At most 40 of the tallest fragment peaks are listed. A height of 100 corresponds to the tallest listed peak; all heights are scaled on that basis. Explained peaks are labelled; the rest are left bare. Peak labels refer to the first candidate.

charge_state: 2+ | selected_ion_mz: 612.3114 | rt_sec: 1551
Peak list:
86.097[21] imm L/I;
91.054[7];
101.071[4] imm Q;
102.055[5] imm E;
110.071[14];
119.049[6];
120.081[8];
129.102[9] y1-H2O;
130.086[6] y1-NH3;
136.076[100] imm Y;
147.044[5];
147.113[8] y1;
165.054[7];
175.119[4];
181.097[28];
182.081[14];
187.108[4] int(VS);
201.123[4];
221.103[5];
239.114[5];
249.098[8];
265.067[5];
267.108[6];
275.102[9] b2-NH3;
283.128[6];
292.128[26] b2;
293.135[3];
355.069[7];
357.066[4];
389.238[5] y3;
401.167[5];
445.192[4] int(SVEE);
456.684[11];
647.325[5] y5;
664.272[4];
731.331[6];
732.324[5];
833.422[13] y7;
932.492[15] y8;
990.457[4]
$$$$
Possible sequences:
1. YQVSVEELEK | firm
Precursor error: +0.1 ppm
Explained intensity: 56%
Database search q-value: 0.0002
Order taken from the database: Y1-Q2, S4-V5, L8-E9

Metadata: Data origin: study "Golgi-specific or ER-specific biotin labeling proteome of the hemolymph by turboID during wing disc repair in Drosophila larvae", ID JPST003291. The sample was sourced from Drosophila melanogaster. Recorded for this sample: material: larval hemolymph; genotype: fat body Mgat2-V5-TurboID (Golgi-targeted); treatment: wing disc ablation. Protease used: trypsin. Instrument: Q Exactive (fragmentation by HCD).